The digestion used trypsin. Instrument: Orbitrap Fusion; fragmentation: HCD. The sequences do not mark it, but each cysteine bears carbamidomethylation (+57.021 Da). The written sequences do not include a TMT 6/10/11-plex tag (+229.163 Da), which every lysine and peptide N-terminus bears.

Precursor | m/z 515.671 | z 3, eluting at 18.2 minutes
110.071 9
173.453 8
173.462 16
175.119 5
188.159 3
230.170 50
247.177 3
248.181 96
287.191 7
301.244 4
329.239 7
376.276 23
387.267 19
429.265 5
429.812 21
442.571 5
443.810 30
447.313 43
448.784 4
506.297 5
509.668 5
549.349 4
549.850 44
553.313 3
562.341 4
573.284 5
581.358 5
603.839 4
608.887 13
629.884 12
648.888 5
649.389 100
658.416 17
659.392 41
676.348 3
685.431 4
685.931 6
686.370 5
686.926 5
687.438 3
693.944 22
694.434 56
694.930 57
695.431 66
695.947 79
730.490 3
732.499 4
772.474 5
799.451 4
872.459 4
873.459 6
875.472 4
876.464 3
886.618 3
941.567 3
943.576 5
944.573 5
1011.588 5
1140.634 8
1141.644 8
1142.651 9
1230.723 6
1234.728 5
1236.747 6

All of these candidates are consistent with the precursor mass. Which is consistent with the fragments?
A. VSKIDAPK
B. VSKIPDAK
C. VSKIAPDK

Answer: B (VSKIPDAK).

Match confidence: 99%
Fragment assignments:
y1	376.276
y2	447.313
y3	562.341
y4	659.392
y5	772.474
y7^2	608.887
b1	329.239
b3^2	387.267
b4	886.618
b4^2	443.810
b6^2	549.850
a1	301.244
p-H2O^3	509.668
tag ion	230.170